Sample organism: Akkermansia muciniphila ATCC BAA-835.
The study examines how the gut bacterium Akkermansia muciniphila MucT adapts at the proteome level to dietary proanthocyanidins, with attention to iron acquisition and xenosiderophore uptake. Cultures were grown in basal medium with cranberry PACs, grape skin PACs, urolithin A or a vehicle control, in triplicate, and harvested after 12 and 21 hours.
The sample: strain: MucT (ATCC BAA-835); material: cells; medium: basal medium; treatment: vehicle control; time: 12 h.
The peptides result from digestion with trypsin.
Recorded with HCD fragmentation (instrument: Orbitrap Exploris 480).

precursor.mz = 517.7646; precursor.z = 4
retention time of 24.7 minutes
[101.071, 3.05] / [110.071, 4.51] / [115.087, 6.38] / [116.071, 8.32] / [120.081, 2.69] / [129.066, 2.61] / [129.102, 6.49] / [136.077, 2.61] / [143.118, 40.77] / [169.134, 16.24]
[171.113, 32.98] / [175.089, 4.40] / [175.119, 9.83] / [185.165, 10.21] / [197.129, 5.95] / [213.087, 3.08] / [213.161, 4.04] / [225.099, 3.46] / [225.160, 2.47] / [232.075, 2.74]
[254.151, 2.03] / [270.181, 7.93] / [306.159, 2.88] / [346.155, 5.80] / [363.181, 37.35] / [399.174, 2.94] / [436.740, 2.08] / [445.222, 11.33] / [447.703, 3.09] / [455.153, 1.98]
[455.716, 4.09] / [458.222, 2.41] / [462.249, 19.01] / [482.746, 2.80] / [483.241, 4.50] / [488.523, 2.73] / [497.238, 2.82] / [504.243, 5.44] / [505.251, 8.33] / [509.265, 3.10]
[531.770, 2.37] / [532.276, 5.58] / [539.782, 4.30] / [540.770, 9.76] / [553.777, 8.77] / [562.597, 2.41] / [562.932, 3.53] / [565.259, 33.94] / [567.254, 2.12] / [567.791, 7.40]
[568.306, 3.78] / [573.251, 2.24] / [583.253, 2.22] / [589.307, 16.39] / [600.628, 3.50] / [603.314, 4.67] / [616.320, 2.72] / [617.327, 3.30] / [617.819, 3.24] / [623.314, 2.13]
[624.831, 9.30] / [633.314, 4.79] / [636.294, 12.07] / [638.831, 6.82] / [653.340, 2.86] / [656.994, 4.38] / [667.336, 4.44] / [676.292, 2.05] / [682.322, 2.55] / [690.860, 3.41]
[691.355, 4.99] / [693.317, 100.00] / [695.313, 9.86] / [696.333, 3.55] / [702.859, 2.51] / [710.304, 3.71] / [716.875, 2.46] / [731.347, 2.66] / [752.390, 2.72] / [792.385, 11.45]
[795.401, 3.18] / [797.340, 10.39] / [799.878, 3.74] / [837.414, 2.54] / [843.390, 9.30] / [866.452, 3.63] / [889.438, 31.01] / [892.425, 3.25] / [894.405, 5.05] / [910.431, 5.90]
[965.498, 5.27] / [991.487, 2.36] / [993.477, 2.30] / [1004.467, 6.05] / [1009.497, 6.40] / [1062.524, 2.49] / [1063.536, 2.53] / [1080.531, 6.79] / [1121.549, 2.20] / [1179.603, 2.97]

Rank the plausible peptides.
VAVISHDDKVDPVGACVGMR
Estimated confidence: almost certain, 99%

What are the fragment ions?
101.071  int GA-CO
110.071  imm. H
129.066  int GA
143.118  a2
169.134  int PV-CO
171.113  b2
175.119  y1
185.165  int VI-CO
197.129  int PV
213.087  int DP
213.161  int VI
225.099  int SH
232.075  int GAC
254.151  int PVG
270.181  b3
306.159  y2
346.155  y3-NH3
363.181  y3
445.222  y9++
455.153  int SHDD
458.222  int DDKV
462.249  y4
562.597  y16+++
562.932  y16+++ iso1
565.259  y5
616.320  y12++
633.314  y18+++
636.294  y6
638.831  b12++
656.994  y19+++
676.292  y7-NH3
693.317  y7
716.875  b14++
731.347  y14++
752.390  b15++
792.385  y8
799.878  y15++
837.414  b8
843.390  y16++
889.438  y9
965.498  b9
1004.467  y10
1179.603  b11

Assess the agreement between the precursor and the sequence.
Theoretical m/z = 517.7633, thus error = +2.5 ppm.

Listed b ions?
b2, b3, b8, b9, b11, b12, b14 and b15.

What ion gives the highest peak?
The signal at m/z 693.317 is annotated y7: the last 7 residues (GACVGMR), charge 1+.

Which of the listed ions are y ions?
y1, y2, y3, y4, y5, y6, y7, y8, y9, y10, y12, y14, y15, y16, y18 and y19.